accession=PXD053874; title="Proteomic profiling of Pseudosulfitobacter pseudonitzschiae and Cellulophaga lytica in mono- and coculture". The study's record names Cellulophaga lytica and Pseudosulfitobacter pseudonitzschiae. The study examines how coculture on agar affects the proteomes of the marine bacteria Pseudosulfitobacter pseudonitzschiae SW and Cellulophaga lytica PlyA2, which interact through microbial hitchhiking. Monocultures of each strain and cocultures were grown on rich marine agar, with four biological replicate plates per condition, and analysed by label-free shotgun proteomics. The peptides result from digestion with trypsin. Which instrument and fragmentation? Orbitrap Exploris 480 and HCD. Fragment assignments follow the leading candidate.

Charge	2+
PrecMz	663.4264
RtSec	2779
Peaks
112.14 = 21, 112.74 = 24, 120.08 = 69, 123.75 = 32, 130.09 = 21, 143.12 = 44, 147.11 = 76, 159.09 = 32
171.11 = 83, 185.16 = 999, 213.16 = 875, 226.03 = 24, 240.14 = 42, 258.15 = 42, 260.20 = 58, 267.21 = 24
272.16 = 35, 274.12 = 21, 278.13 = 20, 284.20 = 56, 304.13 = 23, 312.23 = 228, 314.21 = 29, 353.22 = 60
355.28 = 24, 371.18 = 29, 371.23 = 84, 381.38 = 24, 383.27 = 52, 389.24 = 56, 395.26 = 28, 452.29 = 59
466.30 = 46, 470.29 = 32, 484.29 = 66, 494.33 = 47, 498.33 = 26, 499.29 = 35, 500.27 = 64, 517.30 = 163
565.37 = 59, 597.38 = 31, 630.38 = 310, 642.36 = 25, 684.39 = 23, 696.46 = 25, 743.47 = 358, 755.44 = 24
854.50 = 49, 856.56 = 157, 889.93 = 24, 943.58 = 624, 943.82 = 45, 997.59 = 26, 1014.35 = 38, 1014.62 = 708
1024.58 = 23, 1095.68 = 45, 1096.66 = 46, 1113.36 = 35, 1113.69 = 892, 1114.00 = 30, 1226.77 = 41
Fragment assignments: 147.11 (y1 +K) | 260.20 (y2 +L) | 389.24 (y3 +E) | 517.30 (y4 +Q) | 630.38 (y5 +L) | 743.47 (y6 +L) | 856.56 (y7 +I) | 943.58 (y8 +S) | 1014.62 (y9 +A) | 1113.69 (y10 +V) | 1226.77 (y11 +I) | 213.16 (b2 +VI) | 312.23 (b3 +V) | 383.27 (b4 +A) | 470.29 (b5 +S) | 130.09 (y1-NH3) | 371.23 (y3-H2O) | 499.29 (y4-H2O) | 500.27 (y4-NH3) | 997.59 (y9-NH3) | 1095.68 (y10-H2O) | 1096.66 (y10-NH3) | 452.29 (b5-H2O) | 565.37 (b6-H2O) | 185.16 (a2) | 143.12 (int. VA-CO) | 171.11 (int. VA) | 240.14 (int. VAS-H2O) | 258.15 (int. VAS) | 284.20 (int. IVA) | 314.21 (int. SIL)
Sequences that fit:
#1 VIVASILLQELK (near certain)
Formula: C62H112N14O17
Precursor error: +4.0 ppm
Intensity explained: 86%
Backbone bonds with an ion: 11 of 11
Species: Cellulophaga lytica
Neutral mass: 1324.838 Da